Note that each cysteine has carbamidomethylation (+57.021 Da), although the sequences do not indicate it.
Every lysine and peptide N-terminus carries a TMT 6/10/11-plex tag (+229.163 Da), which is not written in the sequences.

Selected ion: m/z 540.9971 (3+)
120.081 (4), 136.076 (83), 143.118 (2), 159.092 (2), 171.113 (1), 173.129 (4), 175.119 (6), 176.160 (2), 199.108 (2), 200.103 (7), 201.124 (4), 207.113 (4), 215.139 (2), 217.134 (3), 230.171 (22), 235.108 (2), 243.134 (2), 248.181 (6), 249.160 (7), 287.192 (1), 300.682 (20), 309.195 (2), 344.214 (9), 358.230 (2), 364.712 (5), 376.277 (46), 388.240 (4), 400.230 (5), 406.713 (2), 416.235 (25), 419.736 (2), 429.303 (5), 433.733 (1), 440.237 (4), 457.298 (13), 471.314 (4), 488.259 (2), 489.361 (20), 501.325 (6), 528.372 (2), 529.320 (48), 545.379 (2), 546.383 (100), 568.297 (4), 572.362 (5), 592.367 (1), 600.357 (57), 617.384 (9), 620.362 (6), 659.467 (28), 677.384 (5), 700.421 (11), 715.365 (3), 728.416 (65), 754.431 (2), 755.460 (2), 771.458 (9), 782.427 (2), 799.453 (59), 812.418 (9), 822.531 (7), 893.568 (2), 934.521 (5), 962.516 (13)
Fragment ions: y1 +K 376.277 | y2 +L 489.361 | y3 +G 546.383 | y4 +I 659.467 | y5 +Y 822.531 | y6 +A 893.568 | b1 +G 287.192 | b2 +E 416.235 | b3 +I 529.320 | b4 +A 600.357 | b5 +Q 728.416 | b6 +A 799.453 | b7 +Y 962.516 | y3-H2O 528.372 | b6-NH3 782.427 | a2 388.240 | a3 501.325 | a4 572.362 | a5 700.421 | a6 771.458 | a7 934.521 | int. IG-CO 143.118 | int. IG 171.113 | int. AQ 200.103 | int. AY-CO 207.113 | int. EI-CO 215.139 | int. AY 235.108 | int. EI 243.134 | imm Y 136.076 | whole tag 230.171
Proposed sequence: GEIAQAYIGLK
Posterior probability: 99%
Lower-ranked matches: nothing close
Mods: only the fixed ones
Chemical formula: C69[13C]8H127N15[15N]2O20
Theoretical neutral mass: 1619.9652 Da
Cleavages seen: 10 of 10
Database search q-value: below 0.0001
From protein: Unconventional myosin-Va (Myo5a, Q99104)
Protein positions: 1306-1316
Organism: Mus musculus
Measured neutral mass: 1619.969 Da
Stretches of unproven order: none

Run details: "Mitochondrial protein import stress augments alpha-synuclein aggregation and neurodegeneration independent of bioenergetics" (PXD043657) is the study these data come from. The sample under study is from Mus musculus. Enzyme used for proteolysis: trypsin. Analysis was carried out on Orbitrap Fusion Lumos.